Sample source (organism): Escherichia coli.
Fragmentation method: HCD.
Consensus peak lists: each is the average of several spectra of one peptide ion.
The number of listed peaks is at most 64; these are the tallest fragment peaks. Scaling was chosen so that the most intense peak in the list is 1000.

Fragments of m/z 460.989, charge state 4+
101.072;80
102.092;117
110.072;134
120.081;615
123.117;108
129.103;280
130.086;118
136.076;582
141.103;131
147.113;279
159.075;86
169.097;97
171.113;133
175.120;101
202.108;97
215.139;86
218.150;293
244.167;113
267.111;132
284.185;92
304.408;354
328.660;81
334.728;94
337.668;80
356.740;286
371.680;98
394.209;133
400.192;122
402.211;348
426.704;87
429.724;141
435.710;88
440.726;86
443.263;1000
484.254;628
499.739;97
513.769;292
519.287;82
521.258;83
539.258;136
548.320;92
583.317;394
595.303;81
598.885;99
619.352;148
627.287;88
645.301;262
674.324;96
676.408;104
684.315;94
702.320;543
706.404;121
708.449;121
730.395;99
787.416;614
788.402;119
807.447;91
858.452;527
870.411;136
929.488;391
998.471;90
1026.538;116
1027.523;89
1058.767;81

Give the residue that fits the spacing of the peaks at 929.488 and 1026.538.
The interval measures 97.050 and matches proline (P), residue mass 97.053.

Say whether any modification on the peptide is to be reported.
No modifications to list.

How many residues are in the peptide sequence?
Residues: 18.

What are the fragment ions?
147.11 (y1 +K), 218.15 (y2 +A), 484.25 (y4 +HE), 583.32 (y5 +V), 730.40 (y6 +F), 787.42 (y7 +G), 394.21 (y7²⁺), 858.45 (y8 +A), 429.72 (y8²⁺), 929.49 (y9 +A), 1026.54 (y10 +P), 513.77 (y10²⁺), 595.30 (y11²⁺ +Y), 171.11 (b2 +IG), 129.10 (y1-H2O), 130.09 (y1-NH3), 244.17 (a3), 141.10 (int. PA-CO), 159.08 (int. GT), 169.10 (int. PA), 267.11 (int. HE), 400.19 (int. HVY), 110.07 (imm(H)), 120.08 (imm(F)), 136.08 (imm(Y))

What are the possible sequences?
IGTSGHVYPAAGFVHEAK
Match probability: 99%